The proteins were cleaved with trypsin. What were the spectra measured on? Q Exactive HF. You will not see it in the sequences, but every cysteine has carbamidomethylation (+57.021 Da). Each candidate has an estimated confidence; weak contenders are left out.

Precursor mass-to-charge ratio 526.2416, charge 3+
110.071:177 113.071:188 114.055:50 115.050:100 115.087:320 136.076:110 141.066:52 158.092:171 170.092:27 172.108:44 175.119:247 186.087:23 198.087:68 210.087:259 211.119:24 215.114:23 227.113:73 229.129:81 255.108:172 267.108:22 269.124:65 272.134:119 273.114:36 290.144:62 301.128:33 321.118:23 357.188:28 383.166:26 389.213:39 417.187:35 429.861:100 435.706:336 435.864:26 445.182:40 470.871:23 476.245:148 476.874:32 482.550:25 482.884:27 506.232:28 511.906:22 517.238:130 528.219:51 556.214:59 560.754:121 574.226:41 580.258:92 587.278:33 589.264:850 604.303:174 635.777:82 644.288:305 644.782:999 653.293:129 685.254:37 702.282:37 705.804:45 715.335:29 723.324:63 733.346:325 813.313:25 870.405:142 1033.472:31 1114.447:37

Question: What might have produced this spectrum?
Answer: GGR[Deamidated]QGSYHEQSVDR
Est. probability: 90%

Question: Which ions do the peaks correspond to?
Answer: 110.071 imm. H, 115.050 b2, 136.076 imm. Y, 158.092 y1-NH3, 175.119 y1, 186.087 internal-QG, 215.114 internal-GR[Deamidated], 255.108 b3-NH3, 267.108 internal-HE, 272.134 b3, 290.144 y2, 301.128 internal-YH, 383.166 b4-NH3, 389.213 y3, 435.706 y7²⁺, 435.864 y11³⁺, 445.182 internal-GSYH, 476.245 y4, 517.238 y8²⁺, 560.754 y9²⁺, 580.258 y10-H2O²⁺, 587.278 y5-NH3, 589.264 y10²⁺, 604.303 y5, 635.777 b12-NH3²⁺, 644.288 b12²⁺, 644.782 y11-NH3²⁺, 653.293 y11²⁺, 715.335 y6-H2O, 723.324 y12-NH3²⁺, 733.346 y6, 870.405 y7, 1033.472 y8